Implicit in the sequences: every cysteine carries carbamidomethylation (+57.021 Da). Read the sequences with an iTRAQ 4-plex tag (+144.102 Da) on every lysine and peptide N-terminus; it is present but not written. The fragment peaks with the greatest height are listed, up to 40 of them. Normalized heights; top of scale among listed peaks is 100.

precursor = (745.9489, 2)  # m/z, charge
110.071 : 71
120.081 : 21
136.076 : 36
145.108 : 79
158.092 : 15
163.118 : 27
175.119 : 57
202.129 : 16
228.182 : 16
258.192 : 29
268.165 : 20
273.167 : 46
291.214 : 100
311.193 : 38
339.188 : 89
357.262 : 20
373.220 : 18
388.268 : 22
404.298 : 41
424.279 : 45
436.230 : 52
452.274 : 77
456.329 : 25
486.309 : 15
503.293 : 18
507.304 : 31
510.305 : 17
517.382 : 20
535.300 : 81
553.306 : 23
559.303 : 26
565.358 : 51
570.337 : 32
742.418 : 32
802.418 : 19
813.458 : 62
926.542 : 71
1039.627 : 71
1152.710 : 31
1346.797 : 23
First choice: GHLLLAATPGLAGR
How sure: confident
Other possibilities: none
Modified residues: only the fixed ones
Molecular formula: C64[13C]3H115N20[15N]O17
Calculated monoisotopic mass: 1489.8851 Da
Precursor error: -1.2 ppm
Explained intensity: 56%
Cleavages seen: 8 of 13
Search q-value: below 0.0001
Labelled peaks:
b2 339.188
tag ion 145.108
b3 452.274
y11 1039.627
y10 926.542
immonium H 110.071
y9 813.458
y1 175.119
b4 565.358
a3 424.279
a2 311.193
y6 570.337
y8 742.418
y12 1152.710
y6-NH3 553.306
internal PGL 268.165
b1 202.129
y1-NH3 158.092

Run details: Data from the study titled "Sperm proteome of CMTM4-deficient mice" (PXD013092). Taxon: Mus musculus. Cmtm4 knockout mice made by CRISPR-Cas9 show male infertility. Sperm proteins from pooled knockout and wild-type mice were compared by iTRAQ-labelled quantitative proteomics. Sample conditions: material: sperm; itraq mix: Cmtm4 knockout and wild type. The proteins had been digested by trypsin. MS/MS acquired on Q Exactive.